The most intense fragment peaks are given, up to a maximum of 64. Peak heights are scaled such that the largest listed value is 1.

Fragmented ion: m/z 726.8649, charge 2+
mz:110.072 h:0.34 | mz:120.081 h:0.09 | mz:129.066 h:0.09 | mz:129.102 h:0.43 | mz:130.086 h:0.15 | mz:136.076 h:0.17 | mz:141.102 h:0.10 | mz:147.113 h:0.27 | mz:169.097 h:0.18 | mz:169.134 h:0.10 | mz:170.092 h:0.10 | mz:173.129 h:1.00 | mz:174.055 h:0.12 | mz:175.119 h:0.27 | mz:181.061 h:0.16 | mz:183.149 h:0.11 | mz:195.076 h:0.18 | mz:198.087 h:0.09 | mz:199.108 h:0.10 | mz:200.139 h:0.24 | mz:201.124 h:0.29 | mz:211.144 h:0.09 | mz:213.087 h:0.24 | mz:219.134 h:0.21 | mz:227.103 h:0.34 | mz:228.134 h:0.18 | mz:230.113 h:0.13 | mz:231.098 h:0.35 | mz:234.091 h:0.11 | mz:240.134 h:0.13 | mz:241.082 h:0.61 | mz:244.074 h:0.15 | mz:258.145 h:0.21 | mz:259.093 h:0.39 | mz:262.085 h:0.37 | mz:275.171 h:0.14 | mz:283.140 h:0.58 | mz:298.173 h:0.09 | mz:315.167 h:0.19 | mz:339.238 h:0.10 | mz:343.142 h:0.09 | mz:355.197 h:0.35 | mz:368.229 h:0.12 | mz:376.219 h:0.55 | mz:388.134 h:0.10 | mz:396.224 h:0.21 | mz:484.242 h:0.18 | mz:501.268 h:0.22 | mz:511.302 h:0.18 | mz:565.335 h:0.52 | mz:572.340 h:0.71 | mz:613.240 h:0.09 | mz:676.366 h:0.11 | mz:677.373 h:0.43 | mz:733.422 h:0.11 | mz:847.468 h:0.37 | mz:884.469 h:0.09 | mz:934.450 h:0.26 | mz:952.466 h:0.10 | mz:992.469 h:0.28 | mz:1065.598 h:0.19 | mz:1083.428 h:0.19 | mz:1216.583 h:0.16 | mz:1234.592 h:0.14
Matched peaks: 201.124 is y2-18; 219.134 is y2; 231.098 is a2; 241.082 is b2-18; 259.093 is b2; 283.140 is int PAN; 315.167 is y3-18; 339.238 is int KPL; 355.197 is int PEK; 388.134 is b3; 396.224 is int LPAN; 484.242 is y5-17; 501.268 is y5; 565.335 is int PEKPL; 934.450 is b8-18; 952.466 is b8; 1065.598 is y10; 1216.583 is b11-18; 1234.592 is b11
Peptide: EEEPEKPLPANLS - moderate
Neutral mass: 1451.715 Da

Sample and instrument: The study covers Spodoptera frugiperda and Trichoplusia ni. Conditions of this sample: strain: Sf21; material: cells; extract: tryptic peptides, high pH reversed-phase prefractionated; method: MaxQuant Andromeda peak list, HCD FTMS. Protein cleavage by trypsin. These are deconvoluted peaks, so an ion of higher charge, the precursor included, can appear at its 1+ m/z.